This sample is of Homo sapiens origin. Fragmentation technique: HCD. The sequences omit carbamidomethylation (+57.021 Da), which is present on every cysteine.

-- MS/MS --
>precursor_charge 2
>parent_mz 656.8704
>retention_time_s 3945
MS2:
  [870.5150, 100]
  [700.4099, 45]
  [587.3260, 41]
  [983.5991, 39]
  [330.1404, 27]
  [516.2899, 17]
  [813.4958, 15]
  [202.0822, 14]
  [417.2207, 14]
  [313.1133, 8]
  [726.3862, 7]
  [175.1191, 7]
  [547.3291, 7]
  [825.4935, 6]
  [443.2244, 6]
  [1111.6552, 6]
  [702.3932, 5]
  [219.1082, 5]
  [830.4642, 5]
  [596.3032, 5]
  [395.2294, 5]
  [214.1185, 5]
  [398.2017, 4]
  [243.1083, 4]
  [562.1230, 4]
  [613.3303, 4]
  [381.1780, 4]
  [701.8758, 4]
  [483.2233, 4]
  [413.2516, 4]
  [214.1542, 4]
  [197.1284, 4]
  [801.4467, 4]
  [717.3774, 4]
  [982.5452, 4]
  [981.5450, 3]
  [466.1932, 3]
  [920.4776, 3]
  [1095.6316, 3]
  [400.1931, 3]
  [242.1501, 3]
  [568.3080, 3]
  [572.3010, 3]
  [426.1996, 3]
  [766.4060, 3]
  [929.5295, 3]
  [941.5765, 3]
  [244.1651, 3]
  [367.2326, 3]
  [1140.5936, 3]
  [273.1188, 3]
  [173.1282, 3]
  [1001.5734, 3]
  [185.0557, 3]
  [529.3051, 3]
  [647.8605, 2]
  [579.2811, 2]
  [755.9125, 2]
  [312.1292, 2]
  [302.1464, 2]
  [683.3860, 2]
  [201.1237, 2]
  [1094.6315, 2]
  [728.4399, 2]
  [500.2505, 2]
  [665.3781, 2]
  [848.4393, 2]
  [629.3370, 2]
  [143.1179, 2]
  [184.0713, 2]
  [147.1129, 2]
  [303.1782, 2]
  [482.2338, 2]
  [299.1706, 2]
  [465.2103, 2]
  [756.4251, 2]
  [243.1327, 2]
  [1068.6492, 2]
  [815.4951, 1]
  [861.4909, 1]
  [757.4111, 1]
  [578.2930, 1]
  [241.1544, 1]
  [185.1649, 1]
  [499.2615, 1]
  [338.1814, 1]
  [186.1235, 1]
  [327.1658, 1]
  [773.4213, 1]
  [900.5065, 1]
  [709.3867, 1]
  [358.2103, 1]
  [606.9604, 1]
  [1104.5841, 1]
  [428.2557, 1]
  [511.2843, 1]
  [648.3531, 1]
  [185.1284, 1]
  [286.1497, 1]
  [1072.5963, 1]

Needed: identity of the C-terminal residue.
R, arginine.

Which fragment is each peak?
175.1191 is y1; 303.1782 is y2; 417.2207 is y3; 516.2899 is y4; 587.3260 is y5; 700.4099 is y6; 813.4958 is y7; 870.5150 is y8; 983.5991 is y9; 1111.6552 is y10; 202.0822 is b2; 330.1404 is b3; 443.2244 is b4; 500.2505 is b5; 613.3303 is b6; 286.1497 is y2-NH3; 400.1931 is y3-NH3; 499.2615 is y4-NH3; 683.3860 is y6-NH3; 1094.6315 is y10-NH3; 184.0713 is b2-H2O; 185.0557 is b2-NH3; 312.1292 is b3-H2O; 313.1133 is b3-NH3; 426.1996 is b4-NH3; 482.2338 is b5-H2O; 483.2233 is b5-NH3; 596.3032 is b6-NH3; 709.3867 is b7-NH3; 302.1464 is a3; 647.8605 is p-H2O(2+); 648.3531 is p-NH3(2+); 185.1284 is int LA; 186.1235 is int VN-CO; 214.1185 is int VN; 214.1542 is int QL-CO; 242.1501 is int QL; 243.1083 is int NQ; 299.1706 is int QLG

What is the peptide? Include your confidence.
SNQLGLLAVNQR
Est. probability: 99%
Runners-up: none in contention

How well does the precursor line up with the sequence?
With a calculated m/z of 656.8702, the error comes to +0.3 ppm.

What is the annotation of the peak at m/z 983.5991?
At m/z 983.5991: y9, corresponding to the last 9 residues (LGLLAVNQR), charge 1+.

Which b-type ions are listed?
b2, b3, b4, b5 and b6.